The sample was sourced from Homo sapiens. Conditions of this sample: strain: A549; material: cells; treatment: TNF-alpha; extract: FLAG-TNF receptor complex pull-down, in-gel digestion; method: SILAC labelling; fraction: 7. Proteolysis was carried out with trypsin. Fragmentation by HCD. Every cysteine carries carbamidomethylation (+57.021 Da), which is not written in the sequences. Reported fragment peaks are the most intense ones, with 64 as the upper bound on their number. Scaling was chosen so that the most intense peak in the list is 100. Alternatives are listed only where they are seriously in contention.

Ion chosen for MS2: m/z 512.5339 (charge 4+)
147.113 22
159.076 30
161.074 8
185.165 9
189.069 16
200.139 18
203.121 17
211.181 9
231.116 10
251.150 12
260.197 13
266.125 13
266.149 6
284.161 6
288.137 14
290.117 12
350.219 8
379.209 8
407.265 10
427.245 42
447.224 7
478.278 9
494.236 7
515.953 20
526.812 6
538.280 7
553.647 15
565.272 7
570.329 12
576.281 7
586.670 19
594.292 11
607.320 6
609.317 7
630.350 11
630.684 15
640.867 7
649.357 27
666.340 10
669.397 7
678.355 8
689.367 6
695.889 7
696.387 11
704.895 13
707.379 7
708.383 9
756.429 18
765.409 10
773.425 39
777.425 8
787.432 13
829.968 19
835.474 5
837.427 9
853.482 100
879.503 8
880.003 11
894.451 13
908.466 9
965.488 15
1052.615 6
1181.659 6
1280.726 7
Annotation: 147.11 [y1 +K], 260.20 [y2 +I], 407.27 [y3 +F], 570.33 [y4 +Y], 669.40 [y5 +V], 756.43 [y6 +S], 853.48 [y7 +P], 427.25 [y7 2+], 1052.62 [y9 +AK], 526.81 [y9 2+], 1181.66 [y10 +E], 1280.73 [y11 +V], 640.87 [y11 2+], 704.90 [y12 2+ +Q], 773.43 [y13 2+ +H], 515.95 [y13 3+], 829.97 [y14 2+ +I], 553.65 [y14 3+], 879.50 [y15 2+ +V], 586.67 [y15 3+], 630.35 [y16 3+ +M], 649.36 [y17 3+ +G], 159.08 [b2 +TG], 290.12 [b3 +M], 835.47 [y7-H2O], 695.89 [y12-H2O 2+], 696.39 [y12-NH3 2+], 161.07 [internal GM-CO], 189.07 [internal GM], 200.14 [internal AK], 203.12 [internal MV-CO], 231.12 [internal MV], 251.15 [internal IH], 266.13 [internal HQ], 266.15 [internal PSV-H2O], 284.16 [internal PSV], 288.14 [internal GMV], 350.22 [internal VIH], 379.21 [internal IHQ], 447.22 [internal PSVY], 478.28 [internal VIHQ], 494.24 [internal HQVE], 594.29 [internal PSVYF], 707.38 [internal PSVYFI], 630.68 [y16 3+ isotope], 880.00 [y15 2+ isotope]
Likeliest peptide: TGMVIHQVEAKPSVYFIK [secure, 99%]
Elemental formula: C95H151N23O25S | Monoisotopic mass: 2046.0972 Da | Mass error: +4.5 ppm | Bonds covered: 16 of 17 | Residues the ladder does not order: A10-K11